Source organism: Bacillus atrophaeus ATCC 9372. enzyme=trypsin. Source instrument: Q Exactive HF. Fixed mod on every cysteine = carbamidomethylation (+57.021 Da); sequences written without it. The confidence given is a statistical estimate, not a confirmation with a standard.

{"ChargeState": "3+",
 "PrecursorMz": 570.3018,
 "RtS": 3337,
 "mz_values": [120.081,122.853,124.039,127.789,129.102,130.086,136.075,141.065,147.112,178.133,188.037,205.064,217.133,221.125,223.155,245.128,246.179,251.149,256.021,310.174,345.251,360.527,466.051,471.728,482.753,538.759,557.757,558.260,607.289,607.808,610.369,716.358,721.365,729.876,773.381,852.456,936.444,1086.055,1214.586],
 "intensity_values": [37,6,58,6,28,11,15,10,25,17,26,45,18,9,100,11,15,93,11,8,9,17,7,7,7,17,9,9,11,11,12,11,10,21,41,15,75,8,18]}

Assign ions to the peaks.
120.081 = imm(F), 129.102 = y1-H2O, 130.086 = y1-NH3, 147.112 = y1, 217.133 = int(PF-CO), 223.155 = a2, 245.128 = int(PF), 246.179 = y2, 251.149 = b2, 345.251 = y3, 607.289 = int(PFSFQ), 607.808 = y10++, 610.369 = y5, 721.365 = y12-NH3++, 729.876 = y12++, 773.381 = b13-NH3++, 852.456 = y7

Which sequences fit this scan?
HLPFSFQNQHQVVK [0.99]